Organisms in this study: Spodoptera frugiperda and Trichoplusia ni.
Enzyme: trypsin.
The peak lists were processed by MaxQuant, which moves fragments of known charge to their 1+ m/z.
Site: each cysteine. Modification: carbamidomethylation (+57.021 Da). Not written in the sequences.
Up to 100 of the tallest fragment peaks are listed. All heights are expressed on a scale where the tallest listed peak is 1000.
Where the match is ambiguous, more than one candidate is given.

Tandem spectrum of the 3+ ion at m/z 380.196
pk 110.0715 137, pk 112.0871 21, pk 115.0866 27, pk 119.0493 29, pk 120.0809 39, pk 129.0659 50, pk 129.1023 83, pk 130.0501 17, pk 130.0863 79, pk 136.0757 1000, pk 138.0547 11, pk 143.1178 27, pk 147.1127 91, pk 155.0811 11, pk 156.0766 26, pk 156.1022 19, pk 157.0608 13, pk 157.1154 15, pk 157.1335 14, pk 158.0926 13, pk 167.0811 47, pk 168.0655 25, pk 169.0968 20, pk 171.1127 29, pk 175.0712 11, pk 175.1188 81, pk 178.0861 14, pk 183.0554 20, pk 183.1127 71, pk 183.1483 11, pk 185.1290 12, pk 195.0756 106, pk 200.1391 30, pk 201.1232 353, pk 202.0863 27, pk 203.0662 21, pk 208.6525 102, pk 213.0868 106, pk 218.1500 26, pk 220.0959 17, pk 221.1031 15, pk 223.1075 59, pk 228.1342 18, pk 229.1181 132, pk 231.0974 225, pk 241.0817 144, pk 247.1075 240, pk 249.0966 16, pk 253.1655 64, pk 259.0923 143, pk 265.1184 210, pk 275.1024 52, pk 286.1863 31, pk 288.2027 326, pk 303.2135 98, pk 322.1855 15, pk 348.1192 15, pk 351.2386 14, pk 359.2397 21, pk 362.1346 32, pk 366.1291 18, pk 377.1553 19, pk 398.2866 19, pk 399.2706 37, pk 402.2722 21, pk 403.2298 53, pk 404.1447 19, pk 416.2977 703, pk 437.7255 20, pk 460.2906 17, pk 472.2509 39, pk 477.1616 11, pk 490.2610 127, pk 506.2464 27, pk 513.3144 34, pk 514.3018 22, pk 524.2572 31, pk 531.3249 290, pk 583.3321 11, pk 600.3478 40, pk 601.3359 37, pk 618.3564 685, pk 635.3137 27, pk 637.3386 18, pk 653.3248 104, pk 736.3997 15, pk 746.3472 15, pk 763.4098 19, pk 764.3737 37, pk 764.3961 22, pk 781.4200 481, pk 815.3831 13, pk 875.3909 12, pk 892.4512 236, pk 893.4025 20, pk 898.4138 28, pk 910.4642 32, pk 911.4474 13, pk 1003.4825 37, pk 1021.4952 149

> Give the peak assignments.
| m/z | ion |
|---|---|
| 112.09 | imm R-17 |
| 129.10 | y(1)-18 |
| 130.09 | y(1)-17 |
| 136.08 | imm Y |
| 147.11 | y(1) |
| 175.07 | internal SD-28 |
| 200.14 | y(3)-17(2+) |
| 201.12 | a(2) |
| 203.07 | internal SD |
| 208.65 | y(3)(2+) |
| 229.12 | b(2) |
| 231.10 | internal EE-28 |
| 241.08 | internal EE-18 |
| 259.09 | internal EE |
| 286.19 | y(2)-17 |
| 303.21 | y(2) |
| 348.12 | internal YSD-18 |
| 366.13 | internal YSD |
| 398.29 | y(3)-18 |
| 399.27 | y(3)-17 |
| 416.30 | y(3) |
| 472.25 | internal SDLR |
| 513.31 | y(4)-18 |
| 514.30 | y(4)-17 |
| 531.32 | y(4) |
| 600.35 | y(5)-18 |
| 601.34 | y(5)-17 |
| 618.36 | y(5) |
| 763.41 | y(6)-18 |
| 764.40 | y(6)-17 |
| 781.42 | y(6) |
| 892.45 | y(7)-18 |
| 910.46 | y(7) |
| 1021.50 | y(8)-18 |

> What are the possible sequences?
1) VEEYSDLRK (prob. 0.99)

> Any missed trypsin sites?
1 skipped, after R8.